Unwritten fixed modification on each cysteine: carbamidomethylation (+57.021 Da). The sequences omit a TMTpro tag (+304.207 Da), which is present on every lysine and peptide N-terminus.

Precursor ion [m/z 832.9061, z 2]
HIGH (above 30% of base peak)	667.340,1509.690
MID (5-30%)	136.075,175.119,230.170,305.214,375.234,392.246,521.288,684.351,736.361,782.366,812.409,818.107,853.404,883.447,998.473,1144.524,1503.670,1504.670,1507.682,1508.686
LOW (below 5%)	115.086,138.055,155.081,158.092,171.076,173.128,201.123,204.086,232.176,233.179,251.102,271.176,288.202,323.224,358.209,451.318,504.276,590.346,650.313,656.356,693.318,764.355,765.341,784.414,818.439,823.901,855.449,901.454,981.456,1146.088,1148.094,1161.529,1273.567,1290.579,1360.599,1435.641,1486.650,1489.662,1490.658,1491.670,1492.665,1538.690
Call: SEYQADYESLR, 0.99
Mods: only the fixed ones | Theoretical neutral mass: 1663.8014 Da | Error: -2.3 ppm | Matched intensity: 58% | Bond coverage: 10 of 10 | Taxon: Homo sapiens | Order taken from the database: none
What each peak is: {"imm. Y": 136.075, "y1-NH3": 158.092, "int. SL-CO": 173.128, "y1": 175.119, "int. SL": 201.123, "y2-NH3": 271.176, "y2": 288.202, "cleaved tag": 305.214, "y3-NH3": 358.209, "y3": 375.234, "b1": 392.246, "y4": 504.276, "b2": 521.288, "y5-NH3": 650.313, "a3": 656.356, "y5": 667.340, "b3": 684.351, "y6-H2O": 764.355, "y6-NH3": 765.341, "y6": 782.366, "a4": 784.414, "b4": 812.409, "prec-H2O²⁺": 823.901, "y7": 853.404, "a5": 855.449, "b5": 883.447, "y8": 981.456, "b6": 998.473, "y9": 1144.524, "b7": 1161.529, "y10": 1273.567, "b8": 1290.579}

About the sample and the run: Taxonomy: Homo sapiens. Proteolysis: trypsin. For these measurements the instrument was Orbitrap Exploris 480 and fragmentation was done by HCD.